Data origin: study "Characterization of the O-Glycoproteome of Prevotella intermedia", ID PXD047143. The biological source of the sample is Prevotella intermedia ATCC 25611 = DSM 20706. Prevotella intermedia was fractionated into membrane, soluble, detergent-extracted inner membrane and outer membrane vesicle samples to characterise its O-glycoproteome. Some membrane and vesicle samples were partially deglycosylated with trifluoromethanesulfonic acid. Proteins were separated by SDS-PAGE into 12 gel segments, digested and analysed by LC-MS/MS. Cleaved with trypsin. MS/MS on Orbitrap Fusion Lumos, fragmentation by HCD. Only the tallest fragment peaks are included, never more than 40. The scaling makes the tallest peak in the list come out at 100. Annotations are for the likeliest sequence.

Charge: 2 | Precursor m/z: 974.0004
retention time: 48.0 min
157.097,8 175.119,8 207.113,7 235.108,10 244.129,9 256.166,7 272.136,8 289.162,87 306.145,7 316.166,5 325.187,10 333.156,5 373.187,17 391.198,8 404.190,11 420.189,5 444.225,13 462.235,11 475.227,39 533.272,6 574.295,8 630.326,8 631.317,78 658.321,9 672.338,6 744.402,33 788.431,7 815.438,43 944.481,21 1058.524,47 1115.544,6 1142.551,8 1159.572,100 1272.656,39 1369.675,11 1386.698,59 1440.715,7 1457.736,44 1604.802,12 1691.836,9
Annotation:
175.119: y1
289.162: y2
404.190: y3
475.227: y4
574.295: y5
631.317: y6
744.402: y7
815.438: y8
944.481: y9
1058.524: y10
1159.572: y11
1272.656: y12
1386.698: y13
1457.736: y14
1604.802: y15
1691.836: y16
157.097: b2
256.166: b3
788.431: b8
272.136: y2-NH3
1142.551: y11-NH3
1369.675: y13-NH3
1440.715: y14-NH3
325.187: b4-H2O
658.321: b7-NH3
1115.544: b11-NH3
207.113: internal SF-CO
235.108: internal SF
244.129: internal GVS
306.145: internal SFA
333.156: internal FAN
391.198: internal GVSF
420.189: internal SFAN
Suggested sequence: VGVSFANLTNEAIGVADNR [99%]
Modified residues: none
Elemental formula: C83H135N25O29
Calculated monoisotopic mass: 1945.9858 Da
Precursor error: +0.3 ppm
Intensity explained: 92%
Bond coverage: 17 of 18
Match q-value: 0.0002
Neutral mass: 1945.986 Da
Termini: one end was not made by the enzyme